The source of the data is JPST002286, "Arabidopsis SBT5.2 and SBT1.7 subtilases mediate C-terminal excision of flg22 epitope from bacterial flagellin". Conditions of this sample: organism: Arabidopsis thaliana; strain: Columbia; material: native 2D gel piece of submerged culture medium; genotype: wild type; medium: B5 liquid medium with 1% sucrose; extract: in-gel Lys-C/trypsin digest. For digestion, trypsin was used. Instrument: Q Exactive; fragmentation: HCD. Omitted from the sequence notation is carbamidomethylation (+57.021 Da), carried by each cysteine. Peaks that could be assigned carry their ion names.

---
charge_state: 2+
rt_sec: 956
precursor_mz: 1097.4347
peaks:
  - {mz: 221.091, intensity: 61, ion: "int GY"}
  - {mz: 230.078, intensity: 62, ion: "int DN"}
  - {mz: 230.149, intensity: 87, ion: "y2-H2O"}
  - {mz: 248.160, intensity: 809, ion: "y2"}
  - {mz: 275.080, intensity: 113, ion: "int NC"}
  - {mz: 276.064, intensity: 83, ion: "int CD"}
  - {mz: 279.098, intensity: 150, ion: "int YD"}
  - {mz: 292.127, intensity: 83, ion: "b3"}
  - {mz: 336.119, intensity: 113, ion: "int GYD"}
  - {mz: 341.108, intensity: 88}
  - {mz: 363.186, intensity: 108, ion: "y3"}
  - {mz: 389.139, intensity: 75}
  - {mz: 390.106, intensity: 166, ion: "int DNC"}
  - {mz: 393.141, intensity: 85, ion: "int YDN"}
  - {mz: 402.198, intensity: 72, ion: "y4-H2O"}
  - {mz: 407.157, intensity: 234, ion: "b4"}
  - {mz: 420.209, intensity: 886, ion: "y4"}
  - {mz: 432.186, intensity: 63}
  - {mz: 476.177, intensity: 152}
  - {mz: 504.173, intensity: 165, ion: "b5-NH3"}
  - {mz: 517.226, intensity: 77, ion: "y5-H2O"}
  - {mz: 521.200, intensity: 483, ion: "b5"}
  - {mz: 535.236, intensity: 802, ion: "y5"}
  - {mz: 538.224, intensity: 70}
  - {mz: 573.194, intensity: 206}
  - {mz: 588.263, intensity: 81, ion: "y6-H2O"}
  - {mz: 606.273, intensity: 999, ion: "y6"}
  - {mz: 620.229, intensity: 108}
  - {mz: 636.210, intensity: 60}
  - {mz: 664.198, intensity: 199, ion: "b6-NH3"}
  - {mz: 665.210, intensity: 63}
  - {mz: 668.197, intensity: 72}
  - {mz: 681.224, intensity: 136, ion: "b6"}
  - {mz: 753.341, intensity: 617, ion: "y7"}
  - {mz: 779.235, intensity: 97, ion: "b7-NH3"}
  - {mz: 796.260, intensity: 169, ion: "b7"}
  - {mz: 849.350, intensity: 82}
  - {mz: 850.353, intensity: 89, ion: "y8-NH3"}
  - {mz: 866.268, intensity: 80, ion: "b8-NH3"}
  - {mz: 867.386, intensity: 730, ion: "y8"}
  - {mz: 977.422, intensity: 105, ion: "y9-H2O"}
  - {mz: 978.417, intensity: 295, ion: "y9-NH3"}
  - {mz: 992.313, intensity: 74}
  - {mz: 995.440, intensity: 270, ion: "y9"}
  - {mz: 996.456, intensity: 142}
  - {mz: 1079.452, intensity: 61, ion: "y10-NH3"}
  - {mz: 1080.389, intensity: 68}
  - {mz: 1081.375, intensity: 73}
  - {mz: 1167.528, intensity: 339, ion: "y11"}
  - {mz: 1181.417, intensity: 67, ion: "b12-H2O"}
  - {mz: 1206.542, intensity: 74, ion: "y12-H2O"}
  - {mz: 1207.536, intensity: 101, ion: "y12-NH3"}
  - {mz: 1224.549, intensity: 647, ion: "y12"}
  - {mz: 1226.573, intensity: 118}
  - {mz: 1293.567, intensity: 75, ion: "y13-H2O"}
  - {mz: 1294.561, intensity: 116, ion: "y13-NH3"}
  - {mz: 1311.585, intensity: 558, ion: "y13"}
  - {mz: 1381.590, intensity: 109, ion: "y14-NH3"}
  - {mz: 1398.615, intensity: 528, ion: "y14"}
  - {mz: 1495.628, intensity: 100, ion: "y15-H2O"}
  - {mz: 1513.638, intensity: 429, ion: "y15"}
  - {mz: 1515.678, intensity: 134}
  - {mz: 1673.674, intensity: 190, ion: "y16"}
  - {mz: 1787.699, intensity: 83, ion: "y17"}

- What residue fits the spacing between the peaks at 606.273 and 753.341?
  A residue mass of 147.068, that of phenylalanine (F), matches the observed gap of 147.068.

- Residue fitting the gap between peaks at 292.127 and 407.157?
  Measured gap 115.030 versus residue mass 115.027: a match to aspartate (D).

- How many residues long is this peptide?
  Peptide length = 21 residues.

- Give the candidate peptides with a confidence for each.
  #1 AGYDNCDSSGATQNFADGDTK | 99%

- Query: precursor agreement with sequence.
  Error in ppm: -0.2 (calculated m/z 1097.4349).